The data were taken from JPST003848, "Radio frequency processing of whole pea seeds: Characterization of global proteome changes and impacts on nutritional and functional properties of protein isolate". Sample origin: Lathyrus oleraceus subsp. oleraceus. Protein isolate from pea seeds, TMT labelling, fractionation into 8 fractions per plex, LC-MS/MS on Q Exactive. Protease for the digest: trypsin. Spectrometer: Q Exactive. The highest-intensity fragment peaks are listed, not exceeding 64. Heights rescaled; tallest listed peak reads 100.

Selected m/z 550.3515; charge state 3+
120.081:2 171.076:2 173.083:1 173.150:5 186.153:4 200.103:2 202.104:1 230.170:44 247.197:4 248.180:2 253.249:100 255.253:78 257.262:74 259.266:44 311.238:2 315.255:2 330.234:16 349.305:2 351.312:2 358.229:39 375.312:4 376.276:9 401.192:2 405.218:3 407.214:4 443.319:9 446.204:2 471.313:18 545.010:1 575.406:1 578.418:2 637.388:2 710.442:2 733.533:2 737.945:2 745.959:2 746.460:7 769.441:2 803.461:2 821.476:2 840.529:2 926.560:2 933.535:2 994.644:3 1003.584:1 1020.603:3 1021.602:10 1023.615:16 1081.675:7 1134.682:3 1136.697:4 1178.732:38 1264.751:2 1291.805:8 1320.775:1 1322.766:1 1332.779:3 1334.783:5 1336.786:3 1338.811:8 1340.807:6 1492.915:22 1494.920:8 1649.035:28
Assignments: 120.081 -> imm(F), 230.170 -> whole tag, 330.234 -> a1, 358.229 -> b1, 376.276 -> y1, 443.319 -> a2, 446.204 -> int PSNF, 471.313 -> b2, 637.388 -> b7²⁺, 733.533 -> y2, 769.441 -> b5, 803.461 -> int PSNFK[+229.1629], 994.644 -> y4, 1081.675 -> y5, 1178.732 -> y6, 1291.805 -> y7, 1649.035 -> precursor
Possible peptides:
  [+229.1629]-QLPSNFK[+229.1629]K[+229.1629] | firm, 99%
Error: +2.8 ppm
Share of listed intensity explained: 33%
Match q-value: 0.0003
Neutral mass: 1648.033 Da